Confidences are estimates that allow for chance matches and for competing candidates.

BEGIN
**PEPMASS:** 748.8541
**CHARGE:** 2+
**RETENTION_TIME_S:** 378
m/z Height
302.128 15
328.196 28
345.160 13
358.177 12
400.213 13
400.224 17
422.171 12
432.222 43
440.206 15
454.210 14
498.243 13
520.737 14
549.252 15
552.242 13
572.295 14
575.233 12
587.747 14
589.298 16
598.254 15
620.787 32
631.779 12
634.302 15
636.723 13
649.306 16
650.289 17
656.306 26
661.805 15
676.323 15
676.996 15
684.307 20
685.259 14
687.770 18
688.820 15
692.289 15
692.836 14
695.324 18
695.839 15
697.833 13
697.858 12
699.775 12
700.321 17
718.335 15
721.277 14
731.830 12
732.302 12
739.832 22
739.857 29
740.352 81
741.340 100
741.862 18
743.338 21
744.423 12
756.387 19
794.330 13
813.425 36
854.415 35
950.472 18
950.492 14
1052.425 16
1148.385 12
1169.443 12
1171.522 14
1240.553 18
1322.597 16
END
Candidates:
  K(+57.02)AAENELHDAADR (75%)
  KAAENELH(+57.02)DAADR (10%)
Precursor neutral mass: 1495.694 Da
Assigned peaks (top candidate): b3 at 328.196; y4 at 432.222; b4-NH3 at 440.206; y9²⁺ at 520.737; y11²⁺ at 620.787; y12²⁺ at 656.306; b12²⁺ at 661.805; y6 at 684.307; b6 at 700.321; parent-H2O²⁺ at 739.857; parent-NH3²⁺ at 740.352; b7 at 813.425; b8 at 950.472; y11 at 1240.553; b12 at 1322.597

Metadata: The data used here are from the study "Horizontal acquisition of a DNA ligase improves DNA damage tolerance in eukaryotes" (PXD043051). The sample was obtained from Adineta vaga. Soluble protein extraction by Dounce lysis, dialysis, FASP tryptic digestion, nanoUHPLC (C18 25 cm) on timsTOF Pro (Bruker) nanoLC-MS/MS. Experimental condition: material: whole animal soluble protein extract. Proteins were proteolysed with trypsin. Instrument of acquisition: timsTOF Pro.